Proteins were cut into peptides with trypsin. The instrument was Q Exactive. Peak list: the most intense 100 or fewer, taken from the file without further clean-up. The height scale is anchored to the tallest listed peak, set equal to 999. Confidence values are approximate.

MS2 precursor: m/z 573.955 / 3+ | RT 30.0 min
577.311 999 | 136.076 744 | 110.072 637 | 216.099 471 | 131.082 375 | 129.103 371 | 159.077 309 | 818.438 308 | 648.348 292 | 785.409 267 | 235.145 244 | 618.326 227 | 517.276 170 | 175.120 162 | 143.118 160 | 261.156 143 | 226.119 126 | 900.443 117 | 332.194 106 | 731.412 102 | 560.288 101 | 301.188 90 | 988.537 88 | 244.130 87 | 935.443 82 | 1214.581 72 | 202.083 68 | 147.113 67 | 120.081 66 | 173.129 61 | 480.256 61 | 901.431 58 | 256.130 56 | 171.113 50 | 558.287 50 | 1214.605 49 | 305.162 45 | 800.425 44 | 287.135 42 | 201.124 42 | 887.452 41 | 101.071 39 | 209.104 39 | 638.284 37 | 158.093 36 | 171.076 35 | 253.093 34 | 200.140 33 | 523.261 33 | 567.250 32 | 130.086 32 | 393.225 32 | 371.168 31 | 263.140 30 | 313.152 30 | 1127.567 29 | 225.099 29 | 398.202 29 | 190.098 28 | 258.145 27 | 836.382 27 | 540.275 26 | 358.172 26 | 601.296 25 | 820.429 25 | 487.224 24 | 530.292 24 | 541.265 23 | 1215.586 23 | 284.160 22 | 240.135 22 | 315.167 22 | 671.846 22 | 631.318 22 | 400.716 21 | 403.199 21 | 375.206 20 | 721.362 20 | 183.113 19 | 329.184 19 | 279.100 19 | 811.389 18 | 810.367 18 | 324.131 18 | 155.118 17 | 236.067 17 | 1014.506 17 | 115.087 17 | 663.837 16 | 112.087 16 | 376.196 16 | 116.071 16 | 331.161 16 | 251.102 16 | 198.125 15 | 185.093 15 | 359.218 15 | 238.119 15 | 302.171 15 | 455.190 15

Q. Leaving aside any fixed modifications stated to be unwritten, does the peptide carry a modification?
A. None.

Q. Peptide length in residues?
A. A total of 15 residues.

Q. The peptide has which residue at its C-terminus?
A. It is arginine (R).

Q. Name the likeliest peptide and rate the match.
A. VYDKSNIDHAPSAFR
Conf.: secure

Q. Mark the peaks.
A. H immonium at 110.072 | R-NH3 immonium at 112.087 | F immonium at 120.081 | int SA-CO at 131.082 | Y immonium at 136.076 | y1-NH3 at 158.093 | int SA at 159.077 | y1 at 175.120 | int PS at 185.093 | int SN at 202.083 | int HA at 209.104 | int DH-CO at 225.099 | a2 at 235.145 | int APS-H2O at 238.119 | int DK at 244.130 | int YD-CO at 251.102 | int DH at 253.093 | int APS at 256.130 | b2 at 263.140 | int YD at 279.100 | y2-NH3 at 305.162 | int DKS-H2O at 313.152 | int SNI at 315.167 | int DHA at 324.131 | int DKS at 331.161 | y3-NH3 at 376.196 | y3 at 393.225 | int PSAF at 403.199 | y4 at 480.256 | y5-NH3 at 560.288 | y5 at 577.311 | y6-NH3 at 631.318 | y6 at 648.348 | y12++ at 671.846 | y7 at 785.409 | b7 at 820.429 | y8 at 900.443 | b8 at 935.443 | y10 at 1127.567 | y11 at 1214.581 | y11 isotope at 1215.586

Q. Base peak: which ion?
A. You are looking at y5 at m/z 577.311, which corresponds to the last 5 residues (PSAFR), charge 1+.

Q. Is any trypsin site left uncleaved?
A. n = 1; after K4.

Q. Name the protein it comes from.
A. Pyruvate:ferredoxin (Flavodoxin) oxidoreductase (HMPREF9195_00206, A0AA87NRN2, Treponema medium), residues 715 to 729.

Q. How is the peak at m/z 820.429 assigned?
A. The peak at m/z 820.429 is b7: the first 7 residues (VYDKSNI), charge 1+.